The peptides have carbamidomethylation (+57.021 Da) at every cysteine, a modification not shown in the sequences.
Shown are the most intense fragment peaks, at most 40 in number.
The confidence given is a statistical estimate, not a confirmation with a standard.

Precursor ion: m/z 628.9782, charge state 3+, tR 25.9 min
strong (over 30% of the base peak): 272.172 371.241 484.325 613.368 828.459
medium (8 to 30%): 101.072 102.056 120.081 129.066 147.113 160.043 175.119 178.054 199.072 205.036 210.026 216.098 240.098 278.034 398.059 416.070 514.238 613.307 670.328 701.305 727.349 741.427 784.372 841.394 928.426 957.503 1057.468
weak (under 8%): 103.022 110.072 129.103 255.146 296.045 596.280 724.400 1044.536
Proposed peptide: QRNDVGGGGSESQELVPR
Conf.: 0.99
Elemental formula: C75H125N27O30
Calculated mass: 1883.9086 Da
Precursor mass error: +2.2 ppm
Share of listed intensity explained: 73%
Backbone bonds with an ion: 14 of 17
Observed mass: 1883.913 Da
Stretches of unproven order: Q1-D4
Marked peaks:
101.072,a1
102.056,immonium E
175.119,y1
216.098,internal SQ
255.146,y2-NH3
272.172,y2
371.241,y3
484.325,y4
514.238,b4
596.280,b5-NH3
613.307,b5
613.368,y5
670.328,b6
701.305,b14(2+)
724.400,y6-NH3
727.349,b7
741.427,y6
784.372,b8
828.459,y7
841.394,b9
928.426,b10
957.503,y8
1044.536,y9
1057.468,b11

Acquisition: The sample analysed here came from Homo sapiens. The sample: strain: U2OS; material: cells; method: Q Exactive HF; fraction: F1. Digestion of the proteins employed trypsin. Fragmentation = HCD.